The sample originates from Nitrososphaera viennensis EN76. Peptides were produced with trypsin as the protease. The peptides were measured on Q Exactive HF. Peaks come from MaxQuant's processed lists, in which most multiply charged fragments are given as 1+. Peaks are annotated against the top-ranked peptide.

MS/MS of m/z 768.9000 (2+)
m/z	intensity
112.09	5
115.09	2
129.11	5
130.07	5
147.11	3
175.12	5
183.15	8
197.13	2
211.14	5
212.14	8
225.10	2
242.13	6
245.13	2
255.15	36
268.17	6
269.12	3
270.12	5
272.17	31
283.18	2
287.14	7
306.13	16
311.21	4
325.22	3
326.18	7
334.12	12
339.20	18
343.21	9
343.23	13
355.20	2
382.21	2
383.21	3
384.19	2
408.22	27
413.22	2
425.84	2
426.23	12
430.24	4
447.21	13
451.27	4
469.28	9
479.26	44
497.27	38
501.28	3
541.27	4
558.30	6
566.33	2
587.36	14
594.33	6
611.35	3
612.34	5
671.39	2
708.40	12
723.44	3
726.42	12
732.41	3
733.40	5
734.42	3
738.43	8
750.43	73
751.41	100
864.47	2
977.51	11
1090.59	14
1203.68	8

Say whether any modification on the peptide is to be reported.
Modified: yes (oxidation on M1).

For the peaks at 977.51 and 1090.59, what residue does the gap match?
The separation is 113.08, consistent with leucine or isoleucine (L/I) at residue mass 113.08.

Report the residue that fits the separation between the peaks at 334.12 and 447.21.
Subtraction gives 113.09, which matches the residue mass of leucine or isoleucine (L/I) (113.08).

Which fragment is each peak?
y1 +K (147.11); y3 +PV (343.23); y5 +PF (587.36); y6 +F (734.42); y8 +NE (977.51); y9 +L (1090.59); y10 +I (1203.68); b2 +M(ox)W (334.12); b3 +I (447.21); y3-H2O (325.22); b2-CH4SO (270.12); b3-CH4SO (383.21); a2 (306.13)

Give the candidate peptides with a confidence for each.
M(ox)WILNEFPFPVK
Certainty: confident